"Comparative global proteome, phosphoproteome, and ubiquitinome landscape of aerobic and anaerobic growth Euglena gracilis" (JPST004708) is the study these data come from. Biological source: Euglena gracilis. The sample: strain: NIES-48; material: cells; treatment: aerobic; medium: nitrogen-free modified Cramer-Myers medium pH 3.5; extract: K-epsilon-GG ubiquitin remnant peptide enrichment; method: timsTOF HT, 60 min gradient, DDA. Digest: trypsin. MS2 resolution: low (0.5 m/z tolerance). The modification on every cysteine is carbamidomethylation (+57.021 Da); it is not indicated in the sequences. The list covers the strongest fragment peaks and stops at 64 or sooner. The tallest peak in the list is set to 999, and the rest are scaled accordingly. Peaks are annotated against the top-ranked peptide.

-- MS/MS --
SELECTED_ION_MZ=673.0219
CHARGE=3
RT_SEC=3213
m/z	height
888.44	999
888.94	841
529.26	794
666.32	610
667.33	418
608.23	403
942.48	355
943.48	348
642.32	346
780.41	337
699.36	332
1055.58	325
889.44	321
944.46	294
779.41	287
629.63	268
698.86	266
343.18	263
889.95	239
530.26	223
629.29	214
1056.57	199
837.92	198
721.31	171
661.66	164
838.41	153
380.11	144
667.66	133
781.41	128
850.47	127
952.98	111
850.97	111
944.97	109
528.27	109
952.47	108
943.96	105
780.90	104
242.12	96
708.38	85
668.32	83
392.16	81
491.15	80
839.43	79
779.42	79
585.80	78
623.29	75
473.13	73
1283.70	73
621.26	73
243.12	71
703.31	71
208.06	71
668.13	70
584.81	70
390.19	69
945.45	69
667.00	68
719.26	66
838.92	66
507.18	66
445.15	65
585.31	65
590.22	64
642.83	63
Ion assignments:
y4: 529.26
y5: 666.32
y6: 779.41
y7: 942.48
y8: 1055.58
y8++: 528.27
y9++: 584.81
y10: 1283.70
y10++: 642.32
y11++: 699.36
y12++: 780.41
y14++: 888.44
y15++: 952.98
b2: 242.12
b5: 621.26
y3 or b3: 343.18
y13++ or b13++: 837.92
y15-NH3++ or y15-H2O++: 943.96
prec-H2O+++: 667.00
y4 M+1: 530.26
y8 M+1: 1056.57
Rank 1: LQTDYLDILYLHWPAR
Confidence: 99%
Modifications: none; Error: -1.5 ppm; Share of listed intensity explained: 47%; Observed mass: 2016.044 Da